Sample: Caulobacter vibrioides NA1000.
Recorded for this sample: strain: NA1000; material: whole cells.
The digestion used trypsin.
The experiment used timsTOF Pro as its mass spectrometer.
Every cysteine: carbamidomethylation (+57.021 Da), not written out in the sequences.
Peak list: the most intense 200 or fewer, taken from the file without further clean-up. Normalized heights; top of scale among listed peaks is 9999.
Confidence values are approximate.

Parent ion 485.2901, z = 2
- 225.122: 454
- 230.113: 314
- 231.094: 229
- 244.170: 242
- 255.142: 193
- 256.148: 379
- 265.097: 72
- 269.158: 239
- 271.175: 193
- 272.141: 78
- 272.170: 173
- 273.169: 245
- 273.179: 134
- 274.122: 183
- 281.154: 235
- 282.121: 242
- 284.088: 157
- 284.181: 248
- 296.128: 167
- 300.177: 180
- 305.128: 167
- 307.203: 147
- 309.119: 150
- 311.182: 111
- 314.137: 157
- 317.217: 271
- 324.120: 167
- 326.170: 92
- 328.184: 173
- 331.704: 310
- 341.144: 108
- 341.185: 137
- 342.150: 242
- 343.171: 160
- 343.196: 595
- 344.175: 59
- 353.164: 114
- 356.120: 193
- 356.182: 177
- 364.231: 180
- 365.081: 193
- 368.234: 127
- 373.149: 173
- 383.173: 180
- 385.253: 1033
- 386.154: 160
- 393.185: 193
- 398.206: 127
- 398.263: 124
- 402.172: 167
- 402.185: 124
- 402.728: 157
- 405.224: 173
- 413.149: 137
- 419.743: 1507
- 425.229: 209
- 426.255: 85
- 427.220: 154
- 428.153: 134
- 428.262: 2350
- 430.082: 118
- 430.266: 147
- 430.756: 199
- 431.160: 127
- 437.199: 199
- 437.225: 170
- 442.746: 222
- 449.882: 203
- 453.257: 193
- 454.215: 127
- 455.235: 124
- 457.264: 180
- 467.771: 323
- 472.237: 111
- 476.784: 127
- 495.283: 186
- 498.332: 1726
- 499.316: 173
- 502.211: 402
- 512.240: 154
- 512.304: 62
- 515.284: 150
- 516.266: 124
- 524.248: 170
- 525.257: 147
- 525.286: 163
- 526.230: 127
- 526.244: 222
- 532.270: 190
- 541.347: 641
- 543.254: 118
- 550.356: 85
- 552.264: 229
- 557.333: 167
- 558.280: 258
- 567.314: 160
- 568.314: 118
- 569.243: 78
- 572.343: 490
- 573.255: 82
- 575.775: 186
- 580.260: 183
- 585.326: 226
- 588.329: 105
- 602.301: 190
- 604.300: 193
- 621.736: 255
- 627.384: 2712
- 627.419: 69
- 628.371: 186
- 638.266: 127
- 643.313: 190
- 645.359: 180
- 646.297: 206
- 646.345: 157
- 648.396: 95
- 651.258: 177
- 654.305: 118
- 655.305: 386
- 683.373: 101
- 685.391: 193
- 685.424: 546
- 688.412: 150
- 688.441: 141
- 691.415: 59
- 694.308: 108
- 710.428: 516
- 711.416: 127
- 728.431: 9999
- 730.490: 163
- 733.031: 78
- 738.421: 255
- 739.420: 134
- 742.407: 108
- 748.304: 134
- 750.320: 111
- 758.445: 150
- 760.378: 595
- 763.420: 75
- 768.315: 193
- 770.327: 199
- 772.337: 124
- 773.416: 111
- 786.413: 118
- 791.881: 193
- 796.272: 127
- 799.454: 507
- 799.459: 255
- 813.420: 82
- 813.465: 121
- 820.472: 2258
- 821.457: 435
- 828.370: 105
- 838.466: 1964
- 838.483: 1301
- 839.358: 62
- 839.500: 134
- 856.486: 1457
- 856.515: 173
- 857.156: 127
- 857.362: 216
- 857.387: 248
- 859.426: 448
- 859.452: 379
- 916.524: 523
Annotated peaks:
- y2+, 272.170
- y3+, 385.253
- y4+, 498.332
- y5+, 627.384
- y6+, 728.431
- y7+, 856.486
- b3+, 343.196
- b4+, 472.237
- b5+, 585.326
- y2-NH3+, 255.142
- y3-NH3+, 368.234
- y6-H2O+, 710.428
- y7-H2O+, 838.483
- y7-H2O++, 419.743
- b2-NH3+, 225.122
- b3-NH3+, 326.170
- b5-H2O+, 567.314
- parent-NH3++, 476.784
- internal-QT, 230.113
- internal-TE, 231.094
- internal-TELL, 457.264
- b5-H2O+ iso1, 568.314
Likeliest peptide: IQTELLPR (prob. 99%)
Molecular formula: C43H76N12O13 | Error: +0.2 ppm | Intensity explained: 42% | Cleavages seen: 6 of 7 | Observed mass: 968.566 Da | Stretches of unproven order: P7-R8